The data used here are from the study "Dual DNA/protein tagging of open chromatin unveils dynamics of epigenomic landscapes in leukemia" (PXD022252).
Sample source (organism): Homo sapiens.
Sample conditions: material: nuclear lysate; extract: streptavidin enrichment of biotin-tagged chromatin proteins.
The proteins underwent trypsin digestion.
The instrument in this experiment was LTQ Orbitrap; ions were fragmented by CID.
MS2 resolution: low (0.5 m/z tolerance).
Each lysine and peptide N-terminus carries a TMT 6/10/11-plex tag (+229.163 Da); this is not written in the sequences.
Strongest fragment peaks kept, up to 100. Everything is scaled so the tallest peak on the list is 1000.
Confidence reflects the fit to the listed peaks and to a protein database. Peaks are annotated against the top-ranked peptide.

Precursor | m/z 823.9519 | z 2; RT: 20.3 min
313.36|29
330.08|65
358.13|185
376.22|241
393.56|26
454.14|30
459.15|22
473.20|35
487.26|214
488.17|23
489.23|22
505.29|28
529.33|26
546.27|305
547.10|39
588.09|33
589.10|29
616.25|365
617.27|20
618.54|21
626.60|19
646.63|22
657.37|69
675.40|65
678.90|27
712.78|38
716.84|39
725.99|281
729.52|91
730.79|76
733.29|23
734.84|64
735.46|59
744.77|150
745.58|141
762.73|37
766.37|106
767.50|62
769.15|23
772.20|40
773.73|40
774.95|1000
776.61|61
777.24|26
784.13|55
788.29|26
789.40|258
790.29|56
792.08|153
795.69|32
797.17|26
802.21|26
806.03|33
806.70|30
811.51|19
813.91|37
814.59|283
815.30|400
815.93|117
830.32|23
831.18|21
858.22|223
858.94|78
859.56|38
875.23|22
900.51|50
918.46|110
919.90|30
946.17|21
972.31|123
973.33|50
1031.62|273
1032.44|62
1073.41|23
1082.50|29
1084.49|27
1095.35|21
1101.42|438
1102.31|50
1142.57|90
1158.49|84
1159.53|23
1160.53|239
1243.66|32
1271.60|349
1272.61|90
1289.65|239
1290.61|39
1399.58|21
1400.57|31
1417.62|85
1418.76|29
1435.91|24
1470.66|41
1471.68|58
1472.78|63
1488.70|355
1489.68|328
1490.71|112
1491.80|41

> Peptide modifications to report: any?
None to report.

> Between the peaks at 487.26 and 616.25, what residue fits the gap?
The gap is 128.99, which matches glutamate (E), residue mass 129.04.

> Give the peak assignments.
m/z 376.22: y1
m/z 546.27: y3
m/z 675.40: y4
m/z 789.40: y5
m/z 918.46: y6
m/z 1031.62: y7
m/z 1160.53: y8
m/z 1289.65: y9
m/z 358.13: b1
m/z 487.26: b2
m/z 616.25: b3
m/z 729.52: b4
m/z 972.31: b6
m/z 1101.42: b7
m/z 1158.49: b8
m/z 1271.60: b9
m/z 529.33: y3-NH3
m/z 657.37: y4-H2O
m/z 900.51: y6-H2O
m/z 1142.57: y8-H2O
m/z 1084.49: b7-NH3
m/z 330.08: a1
m/z 459.15: a2
m/z 815.30: precursor-H2O^2
m/z 488.17: b2 iso1
m/z 547.10: y3 iso1
m/z 617.27: b3 iso1
m/z 790.29: y5 iso1
m/z 973.33: b6 iso1
m/z 1032.44: y7 iso1
m/z 1102.31: b7 iso1
m/z 1159.53: b8 iso1
m/z 1290.61: y9 iso1

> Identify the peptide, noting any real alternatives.
QEELENEGLK
Match probability: 99%

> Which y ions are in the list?
y1, y3, y4, y5, y6, y7, y8 and y9.

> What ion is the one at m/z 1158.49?
That's b8 at m/z 1158.49, in other words the first 8 residues (QEELENEG), charge 1+.